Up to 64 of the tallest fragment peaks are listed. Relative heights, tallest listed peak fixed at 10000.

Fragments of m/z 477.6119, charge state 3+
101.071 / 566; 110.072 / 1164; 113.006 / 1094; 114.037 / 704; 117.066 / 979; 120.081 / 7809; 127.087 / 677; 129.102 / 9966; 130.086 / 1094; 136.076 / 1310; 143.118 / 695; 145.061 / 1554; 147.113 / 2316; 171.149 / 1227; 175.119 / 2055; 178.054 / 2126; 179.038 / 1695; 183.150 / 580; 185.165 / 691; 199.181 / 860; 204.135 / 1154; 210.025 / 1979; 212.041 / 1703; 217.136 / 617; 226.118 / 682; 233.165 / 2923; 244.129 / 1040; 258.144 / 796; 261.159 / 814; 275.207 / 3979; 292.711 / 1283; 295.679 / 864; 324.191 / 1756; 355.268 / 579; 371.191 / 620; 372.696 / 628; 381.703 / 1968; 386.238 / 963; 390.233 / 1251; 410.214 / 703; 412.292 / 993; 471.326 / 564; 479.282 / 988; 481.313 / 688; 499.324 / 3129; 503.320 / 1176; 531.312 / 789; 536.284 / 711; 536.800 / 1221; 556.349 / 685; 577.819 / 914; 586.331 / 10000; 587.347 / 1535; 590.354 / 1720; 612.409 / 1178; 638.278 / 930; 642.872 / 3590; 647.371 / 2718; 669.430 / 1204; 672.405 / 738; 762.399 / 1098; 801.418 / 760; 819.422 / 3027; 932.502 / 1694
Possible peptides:
#1 SGIKILGN[Deamidated]GSLDKK (99%)
Chemical formula: C62H111N17O21; Error: -0.1 ppm; Intensity explained: 49%; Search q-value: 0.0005; Protein: Large ribosomal subunit protein uL15 (rplO, P0A0F5); Neutral mass: 1429.814 Da
Annotated peaks:
| m/z | ion |
|---|---|
| 117.07 | a2 |
| 129.10 | y1-H2O |
| 130.09 | y1-NH3 |
| 145.06 | b2 |
| 147.11 | y1 |
| 244.13 | internal DK |
| 258.14 | b3 |
| 275.21 | y2 |
| 295.68 | y5++ |
| 324.19 | y6++ |
| 355.27 | internal IKI |
| 372.70 | y7-H2O++ |
| 381.70 | y7++ |
| 386.24 | b4 |
| 390.23 | y3 |
| 410.21 | y8++ |
| 412.29 | internal GIKI |
| 471.33 | a5 |
| 481.31 | b5-H2O |
| 499.32 | b5 |
| 503.32 | y4 |
| 587.35 | y11++ |
| 590.35 | y5 |
| 612.41 | b6 |
| 647.37 | y6 |
| 669.43 | b7 |
| 672.41 | y13++ |
| 762.40 | y7 |
| 801.42 | y8-H2O |
| 819.42 | y8 |
| 932.50 | y9 |

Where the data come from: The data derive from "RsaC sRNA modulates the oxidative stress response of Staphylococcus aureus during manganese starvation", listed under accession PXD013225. This one is from Staphylococcus aureus. The sample: material: cytoplasmic proteins; method: label-free nanoLC-MS/MS. The proteins had been digested by trypsin.